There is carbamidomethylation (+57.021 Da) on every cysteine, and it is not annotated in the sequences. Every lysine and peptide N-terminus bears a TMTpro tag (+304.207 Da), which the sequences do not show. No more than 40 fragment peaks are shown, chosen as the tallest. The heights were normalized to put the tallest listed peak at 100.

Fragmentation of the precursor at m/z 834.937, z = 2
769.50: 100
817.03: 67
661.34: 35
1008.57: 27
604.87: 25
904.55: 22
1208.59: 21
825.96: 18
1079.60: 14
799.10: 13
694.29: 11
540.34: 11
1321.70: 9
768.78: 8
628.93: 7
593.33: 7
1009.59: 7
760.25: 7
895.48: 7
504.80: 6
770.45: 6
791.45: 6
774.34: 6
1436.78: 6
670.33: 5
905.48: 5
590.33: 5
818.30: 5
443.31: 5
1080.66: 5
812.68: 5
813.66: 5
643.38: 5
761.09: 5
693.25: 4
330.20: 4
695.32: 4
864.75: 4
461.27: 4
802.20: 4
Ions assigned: [(330.20, "y3-18"), (443.31, "y4-18"), (461.27, "y4"), (590.33, "y5"), (643.38, "y6-18"), (661.34, "y6"), (774.34, "y7"), (825.96, "p-18^2+"), (895.48, "b6"), (1008.57, "b7"), (1009.59, "b7 isotope"), (1079.60, "b8"), (1080.66, "b8 isotope"), (1208.59, "b9"), (1321.70, "b10"), (1436.78, "b11")]
Candidate sequences:
#1 AAFDDAIAELDTL: 99%
Modified residues: only the fixed ones; Molecular formula: C68[13C]7H118N14[15N]2O26; Monoisotopic mass: 1667.8579 Da; Cleavages seen: 6 of 12; Protein: 14-3-3 protein epsilon (YWHAE, P62258); Protein positions: 197-209; Termini: one end was not made by the enzyme

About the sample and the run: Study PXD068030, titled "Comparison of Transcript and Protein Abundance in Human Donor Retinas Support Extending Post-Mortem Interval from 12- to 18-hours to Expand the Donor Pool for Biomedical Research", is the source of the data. In terms of species, the sample is from Homo sapiens. Conditions of this sample: material: retina (macular punch inferior to fovea); mixed in multiplex: post-mortem interval 12 h and 18 h, 7 donors; fraction: high pH fraction 20% acetonitrile. Proteolysis: trypsin. For these measurements the instrument was Orbitrap Eclipse and fragmentation was done by CID. Fragment tolerance: 0.5 m/z.